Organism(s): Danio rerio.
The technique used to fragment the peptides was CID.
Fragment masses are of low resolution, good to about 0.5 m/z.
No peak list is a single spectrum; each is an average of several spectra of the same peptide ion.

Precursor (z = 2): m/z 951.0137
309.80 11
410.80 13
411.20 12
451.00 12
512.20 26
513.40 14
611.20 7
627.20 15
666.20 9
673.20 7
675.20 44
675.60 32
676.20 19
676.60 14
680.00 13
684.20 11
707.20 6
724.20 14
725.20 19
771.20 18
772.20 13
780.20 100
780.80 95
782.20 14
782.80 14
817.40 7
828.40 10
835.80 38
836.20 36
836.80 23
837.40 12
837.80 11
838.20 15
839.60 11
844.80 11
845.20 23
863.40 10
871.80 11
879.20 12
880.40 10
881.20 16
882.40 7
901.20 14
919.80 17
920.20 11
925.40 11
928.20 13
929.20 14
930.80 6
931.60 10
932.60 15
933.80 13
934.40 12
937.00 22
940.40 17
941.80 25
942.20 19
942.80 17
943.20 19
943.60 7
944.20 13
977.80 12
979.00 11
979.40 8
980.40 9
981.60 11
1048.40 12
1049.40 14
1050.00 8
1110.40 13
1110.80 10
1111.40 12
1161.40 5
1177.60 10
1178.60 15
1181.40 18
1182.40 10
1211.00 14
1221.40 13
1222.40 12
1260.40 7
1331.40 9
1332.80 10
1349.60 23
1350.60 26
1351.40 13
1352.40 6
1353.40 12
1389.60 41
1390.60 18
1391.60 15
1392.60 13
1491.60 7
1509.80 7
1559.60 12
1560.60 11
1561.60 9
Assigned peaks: y4 (512.20), y5 (627.20), y6 (724.20), y8 (979.40), y9 (1110.40), y10 (1181.40), y12 (1349.60), y12²⁺ (675.20), y14 (1559.60), y14²⁺ (780.20), y15²⁺ (844.80), b11 (1177.60), b13 (1389.60), y6-NH3 (707.20), y7-NH3 (863.40), y15-H2O²⁺ (835.80), y3 or a4 (411.20), parent-H2O²⁺ (941.80), y10 13C (1182.40), b13 13C (1390.60), y14 13C (1560.60)
Candidate: VIEPLPAAMVRPDTTYK
Confidence: 0.99
Modifications: none
Chemical formula: C86H141N21O25S
Matched intensity: 30%
Cleavages seen: 9 of 16
Order taken from the database: V1-I2, P4-L5, P6-A7, V10-R11, T14-K17